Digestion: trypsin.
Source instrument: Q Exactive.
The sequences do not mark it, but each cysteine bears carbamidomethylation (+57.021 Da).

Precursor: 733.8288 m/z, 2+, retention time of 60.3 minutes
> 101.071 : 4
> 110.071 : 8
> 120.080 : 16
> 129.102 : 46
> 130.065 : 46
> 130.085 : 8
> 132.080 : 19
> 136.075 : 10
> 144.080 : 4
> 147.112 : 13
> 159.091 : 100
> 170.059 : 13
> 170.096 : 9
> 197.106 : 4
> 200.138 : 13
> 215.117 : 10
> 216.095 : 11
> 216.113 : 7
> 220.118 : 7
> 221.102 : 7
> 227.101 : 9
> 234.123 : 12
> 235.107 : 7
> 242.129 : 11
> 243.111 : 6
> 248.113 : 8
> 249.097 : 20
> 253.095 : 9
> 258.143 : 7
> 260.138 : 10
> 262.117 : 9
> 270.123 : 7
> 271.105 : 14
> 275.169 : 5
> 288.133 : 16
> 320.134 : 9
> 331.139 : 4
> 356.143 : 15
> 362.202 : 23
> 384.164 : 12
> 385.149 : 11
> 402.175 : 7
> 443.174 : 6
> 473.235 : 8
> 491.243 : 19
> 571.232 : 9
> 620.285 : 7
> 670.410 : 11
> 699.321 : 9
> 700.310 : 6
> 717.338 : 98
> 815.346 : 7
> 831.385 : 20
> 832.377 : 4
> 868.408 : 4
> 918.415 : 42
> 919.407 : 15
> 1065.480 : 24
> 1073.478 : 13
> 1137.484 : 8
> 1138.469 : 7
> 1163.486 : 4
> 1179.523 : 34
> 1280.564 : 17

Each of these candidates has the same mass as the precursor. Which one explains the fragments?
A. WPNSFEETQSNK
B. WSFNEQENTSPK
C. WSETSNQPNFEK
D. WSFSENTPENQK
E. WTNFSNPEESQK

E, peptide WTNFSNPEESQK. Ion matches (b and y): 2 for A, 2 for B, 2 for C, 3 for D and 13 for E.

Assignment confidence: 99%
Peak annotations: 159.091 is imm(W) | 717.338 is y6 | 129.102 is y1-H2O | 918.415 is y8 | 1179.523 is y10 | 1065.480 is y9 | 362.202 is y3 | 831.385 is y7 | 491.243 is y4 | 1280.564 is y11 | 288.133 is b2 | 120.080 is imm(F) | 356.143 is int PEE | 147.112 is y1 | 234.123 is int NF-CO | 384.164 is b3-H2O | 385.149 is b3-NH3 | 216.095 is int TN | 260.138 is a2 | 699.321 is y6-H2O | 571.232 is int PEESQ | 262.117 is int NF | 227.101 is int PE | 473.235 is y4-H2O | 130.085 is y1-NH3 | 620.285 is y5 | 402.175 is b3 | 270.123 is b2-H2O | 258.143 is y2-NH3 | 235.107 is int FS | 700.310 is y6-NH3 | 443.174 is int PEES | 275.169 is y2 | 101.071 is imm(Q)